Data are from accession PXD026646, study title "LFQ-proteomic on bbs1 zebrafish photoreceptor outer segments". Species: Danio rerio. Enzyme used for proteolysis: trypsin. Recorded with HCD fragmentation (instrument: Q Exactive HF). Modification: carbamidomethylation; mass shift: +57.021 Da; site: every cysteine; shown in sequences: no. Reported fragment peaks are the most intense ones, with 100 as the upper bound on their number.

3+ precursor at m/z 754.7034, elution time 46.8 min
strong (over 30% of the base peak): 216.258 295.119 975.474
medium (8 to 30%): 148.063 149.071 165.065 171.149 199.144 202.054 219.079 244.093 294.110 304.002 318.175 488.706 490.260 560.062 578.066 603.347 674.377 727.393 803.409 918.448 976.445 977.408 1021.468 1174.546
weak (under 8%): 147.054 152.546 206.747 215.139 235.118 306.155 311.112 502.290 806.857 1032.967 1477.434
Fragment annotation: 318.175 = y3 +NGK | 490.260 = y5 +TA | 603.347 = y6 +I | 674.377 = y7 +A | 918.448 = y9 +DE | 975.474 = y10 +G | 199.144 = b2 +VV | 1174.546 = b11 | 1021.468 = b20-NH3(2+) | 171.149 = a2 | 306.155 = internal PHA
Proposed peptide: VVPHAPNTQDDLGDEAITANGK [0.90]
Mods: none; Theoretical neutral mass: 2261.0924 Da; Precursor mass error: -1.8 ppm; Intensity explained: 31%; Bond coverage: 8 of 21; Protein match: Uncharacterized protein isoform X1 (LOC141380947, A0AC58IY22); Protein positions: 8-29; Species: Danio rerio; Precursor neutral mass: 2261.088 Da